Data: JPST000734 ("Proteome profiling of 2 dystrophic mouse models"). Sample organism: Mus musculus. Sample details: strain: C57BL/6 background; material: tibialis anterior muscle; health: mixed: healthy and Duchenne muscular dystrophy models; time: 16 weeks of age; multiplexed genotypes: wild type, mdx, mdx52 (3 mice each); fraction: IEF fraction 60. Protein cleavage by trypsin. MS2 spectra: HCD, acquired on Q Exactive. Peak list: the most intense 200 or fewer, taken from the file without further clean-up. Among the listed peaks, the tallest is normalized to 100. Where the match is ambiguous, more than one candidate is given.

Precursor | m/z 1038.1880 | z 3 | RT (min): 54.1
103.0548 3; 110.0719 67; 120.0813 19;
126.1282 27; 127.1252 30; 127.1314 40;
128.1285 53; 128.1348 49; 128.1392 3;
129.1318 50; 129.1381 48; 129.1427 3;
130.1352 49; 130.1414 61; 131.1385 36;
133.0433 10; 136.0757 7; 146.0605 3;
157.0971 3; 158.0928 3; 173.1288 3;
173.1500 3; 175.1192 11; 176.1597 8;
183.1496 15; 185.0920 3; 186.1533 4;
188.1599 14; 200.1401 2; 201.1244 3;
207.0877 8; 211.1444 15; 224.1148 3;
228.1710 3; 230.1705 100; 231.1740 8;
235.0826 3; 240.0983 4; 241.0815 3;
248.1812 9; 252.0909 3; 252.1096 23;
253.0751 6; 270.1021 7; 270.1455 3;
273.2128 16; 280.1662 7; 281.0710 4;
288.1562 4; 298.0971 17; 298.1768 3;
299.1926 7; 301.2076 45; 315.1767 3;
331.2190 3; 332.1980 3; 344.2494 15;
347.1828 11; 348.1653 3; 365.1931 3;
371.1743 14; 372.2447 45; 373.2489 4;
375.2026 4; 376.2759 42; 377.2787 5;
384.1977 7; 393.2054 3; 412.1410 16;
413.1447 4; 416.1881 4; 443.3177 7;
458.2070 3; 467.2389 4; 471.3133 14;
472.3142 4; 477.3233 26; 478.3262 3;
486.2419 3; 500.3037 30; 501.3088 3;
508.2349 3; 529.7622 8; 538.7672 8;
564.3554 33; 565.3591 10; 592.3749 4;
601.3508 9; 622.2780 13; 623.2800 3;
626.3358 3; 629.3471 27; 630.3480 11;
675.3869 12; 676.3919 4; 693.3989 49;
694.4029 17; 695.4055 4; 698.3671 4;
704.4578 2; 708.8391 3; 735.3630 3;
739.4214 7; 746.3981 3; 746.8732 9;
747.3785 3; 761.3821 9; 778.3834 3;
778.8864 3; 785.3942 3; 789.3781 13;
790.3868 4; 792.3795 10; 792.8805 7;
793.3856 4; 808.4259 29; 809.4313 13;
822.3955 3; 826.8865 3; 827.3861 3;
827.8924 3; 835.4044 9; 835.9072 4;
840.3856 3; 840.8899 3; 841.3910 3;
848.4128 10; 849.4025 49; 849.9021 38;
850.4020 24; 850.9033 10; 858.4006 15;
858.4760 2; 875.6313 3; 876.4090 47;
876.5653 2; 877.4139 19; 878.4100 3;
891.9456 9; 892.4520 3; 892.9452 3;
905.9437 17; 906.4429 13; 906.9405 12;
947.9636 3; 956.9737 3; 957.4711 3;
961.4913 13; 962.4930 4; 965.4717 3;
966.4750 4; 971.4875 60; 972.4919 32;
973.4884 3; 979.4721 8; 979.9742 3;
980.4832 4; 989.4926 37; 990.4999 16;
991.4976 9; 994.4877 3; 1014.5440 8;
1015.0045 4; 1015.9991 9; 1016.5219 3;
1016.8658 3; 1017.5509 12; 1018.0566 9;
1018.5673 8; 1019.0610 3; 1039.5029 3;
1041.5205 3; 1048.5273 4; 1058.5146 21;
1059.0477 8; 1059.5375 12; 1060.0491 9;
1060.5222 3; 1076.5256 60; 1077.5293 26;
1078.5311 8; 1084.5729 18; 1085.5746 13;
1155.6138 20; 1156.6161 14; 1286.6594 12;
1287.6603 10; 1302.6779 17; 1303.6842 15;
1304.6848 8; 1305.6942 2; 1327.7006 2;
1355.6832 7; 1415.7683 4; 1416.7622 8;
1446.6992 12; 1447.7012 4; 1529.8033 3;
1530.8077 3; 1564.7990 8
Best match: (+229.16)-AAQEC(+57.02)SISPLC(+57.02)HNLFALYDESTK(+229.16), 99%
PTMs: a TMT 6/10/11-plex tag on the N-terminus, carbamidomethylation on C5, carbamidomethylation on C11 and a TMT 6/10/11-plex tag on K23 | Molecular formula: C130[13C]8H216N32[15N]2O43S2 | Explained intensity: 83% | Backbone bonds with an ion: 21 of 22 | Protein match: Tyrosine-protein kinase JAK1 (Jak1, P52332) | Neutral mass: 3111.542 Da | Residues the ladder does not order: P9-L10
Fragment annotation: 230.1705 tag ion, 110.0719 immonium H, 130.1414 reporter, 1076.5256 b8, 971.4875 y6, 128.1285 reporter, 129.1318 reporter, 849.4025 b13++, 693.3989 y4, 128.1348 reporter, 130.1352 reporter, 129.1381 reporter, 876.4090 b6, 372.2447 b2, 301.2076 b1, 376.2759 y1, 127.1314 reporter, 849.9021 b13++ isotope, 989.4926 b7, 131.1385 reporter, 564.3554 y3, 972.4919 y6 isotope, 127.1252 reporter, 500.3037 b3, 808.4259 y5, 629.3471 b4, 126.1282 reporter, 477.3233 y2, 1077.5293 b8 isotope, 850.4020 b13++ 2nd isotope, 252.1096 int HN, 1058.5146 b8-H2O, 1155.6138 y8, 877.4139 b6 isotope, 120.0813 immonium F, 1084.5729 y7, 694.4029 y4 isotope, 298.0971 int C(+57.02)H, 905.9437 b14++, 1302.6779 y9, 990.4999 b7 isotope, 273.2128 a1, 412.1410 int C(+57.02)HN, 1303.6842 y9 isotope, 211.1444 int PL, 344.2494 a2, 858.4006 b6-H2O, 183.1496 int PL-CO, 1156.6161 y8 isotope, 371.1743 int PLC(+57.02), 789.3781 b5, 906.4429 b14++ isotope, 1085.5746 y7 isotope, 809.4313 y5 isotope, 622.2780 int PLC(+57.02)HN, 961.4913 y14-H2O++, 906.9405 b14++ 2nd isotope, 1286.6594 b10, 1446.6992 b11, 675.3869 y4-H2O, 630.3480 b4 isotope, 565.3591 y3 isotope, 133.0433 immonium C(cam), 848.4128 a6, 850.9033 b13++ 3rd isotope, 1287.6603 b10 isotope, 792.3795 b12++, 601.3508 a4, 991.4976 b7 2nd isotope, 761.3821 a5, 1078.5311 b8 2nd isotope, 979.4721 b15++, 1304.6848 y9 2nd isotope, 231.1740 tag ion isotope, 280.1662 int ISP-H2O, 792.8805 b12++ isotope, 136.0757 immonium Y, 270.1021 int C(+57.02)H-CO, 377.2787 y1 isotope, 793.3856 b12++ 2nd isotope, 373.2489 b2 isotope, 1048.5273 a8, 1015.0045 b16++, 1415.7683 y10, 980.4832 b15++ 2nd isotope, 413.1447 int C(+57.02)HN isotope, 676.3919 y4-H2O isotope, 1447.7012 b11 isotope, 790.3868 b5 isotope, 288.1562 int SIS, 375.2026 int NLF, 695.4055 y4 2nd isotope, 623.2800 int PLC(+57.02)HN isotope, 157.0971 int SP-CO, 173.1288 int SI-CO, 129.1427 reporter, 735.3630 int PLC(+57.02)HNL, 201.1244 int SI, 185.0920 int SP, 458.2070 int SPLC(+57.02), 298.1768 int ISP, 508.2349 int PLC(+57.02)H, 973.4884 y6 2nd isotope, 979.9742 b15++ isotope, 224.1148 int HN-CO, 878.4100 b6 2nd isotope, 1529.8033 y11, 270.1455 int SIS-H2O, 365.1931 int HNL, 478.3262 y2 isotope, 128.1392 reporter, 332.1980 int LFA, 1530.8077 y11 isotope, 501.3088 b3 isotope, 1305.6942 y9 3rd isotope